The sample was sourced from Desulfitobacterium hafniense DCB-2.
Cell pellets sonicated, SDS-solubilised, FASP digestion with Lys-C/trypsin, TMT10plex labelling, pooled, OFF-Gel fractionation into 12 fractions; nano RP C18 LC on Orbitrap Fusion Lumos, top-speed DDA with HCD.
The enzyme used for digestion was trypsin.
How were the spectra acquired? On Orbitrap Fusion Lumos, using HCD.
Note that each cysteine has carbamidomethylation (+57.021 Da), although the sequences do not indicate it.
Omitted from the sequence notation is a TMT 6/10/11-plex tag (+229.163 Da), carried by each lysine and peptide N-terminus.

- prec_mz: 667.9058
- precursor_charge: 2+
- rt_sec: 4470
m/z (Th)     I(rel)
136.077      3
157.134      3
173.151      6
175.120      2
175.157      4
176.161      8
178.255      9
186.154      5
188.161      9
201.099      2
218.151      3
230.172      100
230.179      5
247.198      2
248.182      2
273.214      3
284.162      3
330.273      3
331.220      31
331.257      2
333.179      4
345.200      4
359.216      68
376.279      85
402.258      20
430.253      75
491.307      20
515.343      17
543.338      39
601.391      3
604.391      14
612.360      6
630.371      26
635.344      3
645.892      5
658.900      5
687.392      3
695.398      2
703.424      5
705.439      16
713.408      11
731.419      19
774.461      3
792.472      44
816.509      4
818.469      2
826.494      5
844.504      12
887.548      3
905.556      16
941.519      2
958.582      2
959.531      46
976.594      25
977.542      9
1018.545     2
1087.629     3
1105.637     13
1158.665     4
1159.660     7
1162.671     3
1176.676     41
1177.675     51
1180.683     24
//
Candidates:
1. EAISTLDK: secure
Molecular formula: C53[13C]8H105N11[15N]2O19
Intensity explained: 74%
Cleavages seen: 7 of 7
Protein match: SHOCT domain-containing protein (Dhaf_2151, B8FS47)
Position in protein: 25-32
Protein's organism: Desulfitobacterium hafniense
Precursor neutral mass: 1333.797 Da
Explained peaks: intact tag = 230.172, a_1 = 331.220, b_1 = 359.216, y_1 = 376.279, a_2 = 402.258, b_2 = 430.253, y_2 = 491.307, a_3 = 515.343, b_3 = 543.338, y_3 = 604.391, b_4-H2O = 612.360, b_4 = 630.371, precursor-H2O++ = 658.900, a_5 = 703.424, y_4 = 705.439, b_5-H2O = 713.408, b_5 = 731.419, y_5-H2O = 774.461, y_5 = 792.472, a_6 = 816.509, b_6-H2O = 826.494, b_6 = 844.504, y_6-H2O = 887.548, y_6 = 905.556, b_7-H2O = 941.519, y_7-H2O = 958.582, b_7 = 959.531, y_7 = 976.594